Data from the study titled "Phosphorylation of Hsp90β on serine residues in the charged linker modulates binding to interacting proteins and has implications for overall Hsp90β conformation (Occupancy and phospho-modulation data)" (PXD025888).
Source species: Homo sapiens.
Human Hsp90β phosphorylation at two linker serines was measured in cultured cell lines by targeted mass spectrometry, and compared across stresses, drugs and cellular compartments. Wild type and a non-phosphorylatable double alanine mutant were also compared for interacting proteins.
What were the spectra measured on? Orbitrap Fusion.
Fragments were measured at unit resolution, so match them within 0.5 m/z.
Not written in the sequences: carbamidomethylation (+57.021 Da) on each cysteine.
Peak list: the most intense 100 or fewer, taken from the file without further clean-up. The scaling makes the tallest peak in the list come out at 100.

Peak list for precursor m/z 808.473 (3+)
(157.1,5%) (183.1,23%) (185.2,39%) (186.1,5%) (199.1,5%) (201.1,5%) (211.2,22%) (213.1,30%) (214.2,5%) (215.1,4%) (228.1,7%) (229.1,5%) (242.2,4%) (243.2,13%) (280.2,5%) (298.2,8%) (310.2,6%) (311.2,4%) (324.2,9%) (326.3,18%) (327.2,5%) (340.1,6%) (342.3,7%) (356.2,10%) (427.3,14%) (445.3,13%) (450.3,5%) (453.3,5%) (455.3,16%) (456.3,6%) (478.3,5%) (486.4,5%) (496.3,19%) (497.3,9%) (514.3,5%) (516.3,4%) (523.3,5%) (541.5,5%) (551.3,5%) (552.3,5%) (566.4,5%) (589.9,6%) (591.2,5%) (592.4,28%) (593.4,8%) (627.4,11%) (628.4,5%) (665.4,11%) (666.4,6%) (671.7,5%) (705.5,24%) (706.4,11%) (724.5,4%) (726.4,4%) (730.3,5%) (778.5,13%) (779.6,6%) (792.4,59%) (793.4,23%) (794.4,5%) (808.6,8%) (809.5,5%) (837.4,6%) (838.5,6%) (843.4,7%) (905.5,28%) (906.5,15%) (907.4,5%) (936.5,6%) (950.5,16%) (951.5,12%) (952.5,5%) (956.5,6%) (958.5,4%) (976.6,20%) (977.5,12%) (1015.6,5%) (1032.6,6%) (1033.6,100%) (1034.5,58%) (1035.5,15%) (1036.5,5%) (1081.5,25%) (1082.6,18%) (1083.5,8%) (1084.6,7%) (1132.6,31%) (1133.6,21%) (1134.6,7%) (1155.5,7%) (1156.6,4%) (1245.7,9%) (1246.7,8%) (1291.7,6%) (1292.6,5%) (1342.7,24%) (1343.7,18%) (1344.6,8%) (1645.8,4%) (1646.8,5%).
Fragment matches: y1 or a2 185.2, b2 213.1, y2-H2O 280.2, b3 326.3, y3-H2O or a4 427.3, y3 445.3, y7++ 453.3, b4 455.3, b4 isotope 456.3, b5 552.3, b11++ 589.9, y4 592.4, y4 isotope 593.4, b6 665.4, b6 isotope 666.4, y5 705.5, y5 isotope 706.4, b14++ 724.5, b7 778.5, b7 isotope 779.6, y6 792.4, y6 isotope 793.4, y7 905.5, y7 isotope 906.5, y17++ 936.5, b9 950.5, b9 isotope 951.5, y8-H2O 958.5, y8 976.6, y8 isotope 977.5, y9-H2O 1015.6, y9 1033.6, y9 isotope 1034.5, b10 1081.5, b10 isotope 1082.6, y10 1132.6, y10 isotope 1133.6, y11 1245.7, y11 isotope 1246.7, b12 1291.7, b12 isotope 1292.6, y12 1342.7, y12 isotope 1343.7
Interpretation: VILEPLIGDMPLVGALSIFFLR(+10) 99%
Mods: a heavy SILAC label on R22
Chemical formula: C110[13C]6H189N21[15N]4O28S
Theoretical neutral mass: 2422.3937 Da
Matched intensity: 67%
From protein: Extended synaptotagmin-2 (ESYT2, A0FGR8)
Position in protein: 302-323
Taxon: Homo sapiens
Residues whose order the peaks leave open: V1-I2, G8-D9, F20-R22